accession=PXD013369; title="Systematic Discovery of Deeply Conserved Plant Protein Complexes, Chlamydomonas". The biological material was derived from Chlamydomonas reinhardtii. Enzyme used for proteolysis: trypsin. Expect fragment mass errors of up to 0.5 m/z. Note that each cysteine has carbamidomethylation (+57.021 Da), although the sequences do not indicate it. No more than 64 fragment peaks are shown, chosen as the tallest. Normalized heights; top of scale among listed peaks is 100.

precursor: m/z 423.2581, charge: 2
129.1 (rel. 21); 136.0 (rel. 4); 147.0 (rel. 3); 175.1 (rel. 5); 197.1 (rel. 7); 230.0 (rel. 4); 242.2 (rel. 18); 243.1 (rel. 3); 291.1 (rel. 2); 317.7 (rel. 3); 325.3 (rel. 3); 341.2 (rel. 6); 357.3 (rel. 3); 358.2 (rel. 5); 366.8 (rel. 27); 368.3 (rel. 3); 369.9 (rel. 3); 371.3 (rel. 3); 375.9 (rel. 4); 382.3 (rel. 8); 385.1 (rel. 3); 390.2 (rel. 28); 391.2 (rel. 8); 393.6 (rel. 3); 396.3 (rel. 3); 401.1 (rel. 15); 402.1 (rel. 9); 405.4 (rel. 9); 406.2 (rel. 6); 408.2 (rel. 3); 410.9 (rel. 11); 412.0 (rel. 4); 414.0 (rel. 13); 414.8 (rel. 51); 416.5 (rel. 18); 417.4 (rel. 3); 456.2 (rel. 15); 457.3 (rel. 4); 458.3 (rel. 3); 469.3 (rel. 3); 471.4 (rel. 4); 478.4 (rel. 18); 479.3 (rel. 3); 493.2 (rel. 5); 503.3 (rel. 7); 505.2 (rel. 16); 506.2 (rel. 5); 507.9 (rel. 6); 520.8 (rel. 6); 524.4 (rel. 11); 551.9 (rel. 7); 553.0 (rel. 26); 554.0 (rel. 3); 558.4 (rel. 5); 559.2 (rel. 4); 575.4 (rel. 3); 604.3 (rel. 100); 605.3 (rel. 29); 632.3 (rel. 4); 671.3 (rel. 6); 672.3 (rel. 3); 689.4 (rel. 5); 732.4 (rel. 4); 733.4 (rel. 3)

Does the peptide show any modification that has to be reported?
No, there is none to report.

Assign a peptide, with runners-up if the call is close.
LKVDVGSK
Certainty: 99%

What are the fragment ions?
129.1: y1-H2O; 147.0: y1; 242.2: b2; 291.1: y3; 341.2: b3; 366.8: y7++; 390.2: y4; 391.2: y4 M+1; 456.2: b4; 457.3: b4 M+1; 505.2: y5; 506.2: y5 M+1; 604.3: y6; 605.3: y6 M+1; 732.4: y7

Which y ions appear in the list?
y1, y3, y4, y5, y6 and y7.

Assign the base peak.
The identity of the m/z 604.3 peak is y6: the last 6 residues (VDVGSK), charge 1+.

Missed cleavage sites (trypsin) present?
The missed-cleavage count is 1, with no cut after K2.

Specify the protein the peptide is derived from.
Uncharacterized protein (CHLRE_06g299000v5, A8IP00), residues 101 to 108.